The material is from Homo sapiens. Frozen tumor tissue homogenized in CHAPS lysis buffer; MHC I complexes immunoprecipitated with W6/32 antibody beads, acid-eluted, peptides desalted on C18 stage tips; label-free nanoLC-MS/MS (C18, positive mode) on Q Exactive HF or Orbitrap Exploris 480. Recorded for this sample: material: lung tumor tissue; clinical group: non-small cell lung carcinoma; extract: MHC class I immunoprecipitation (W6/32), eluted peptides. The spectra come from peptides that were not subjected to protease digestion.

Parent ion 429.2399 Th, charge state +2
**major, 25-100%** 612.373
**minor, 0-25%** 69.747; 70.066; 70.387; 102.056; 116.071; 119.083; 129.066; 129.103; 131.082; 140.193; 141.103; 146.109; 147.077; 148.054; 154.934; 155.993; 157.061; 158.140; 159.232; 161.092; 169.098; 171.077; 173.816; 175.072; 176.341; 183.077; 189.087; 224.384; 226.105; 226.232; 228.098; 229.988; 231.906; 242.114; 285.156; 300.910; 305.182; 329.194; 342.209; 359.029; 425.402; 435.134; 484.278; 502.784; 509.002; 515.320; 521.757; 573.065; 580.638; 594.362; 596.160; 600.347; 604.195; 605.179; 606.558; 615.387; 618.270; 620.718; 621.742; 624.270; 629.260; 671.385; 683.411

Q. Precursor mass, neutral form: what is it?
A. Subtract 1.00728 from the m/z and multiply the result by 2: 856.465 Da.

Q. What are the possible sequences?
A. SSAPPLTGK
Est. probability: 0.99
Competing matches: none

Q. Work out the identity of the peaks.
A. y3 at 305.18, y5 at 515.32, y6 at 612.37, y7 at 683.41, y7²⁺ at 342.21, b2 at 175.07, y1-H2O at 129.10, y6-H2O at 594.36, b2-H2O at 157.06, b3-H2O at 228.10, a2 at 147.08, int. AP-CO at 141.10, int. AP at 169.10, imm. P at 70.07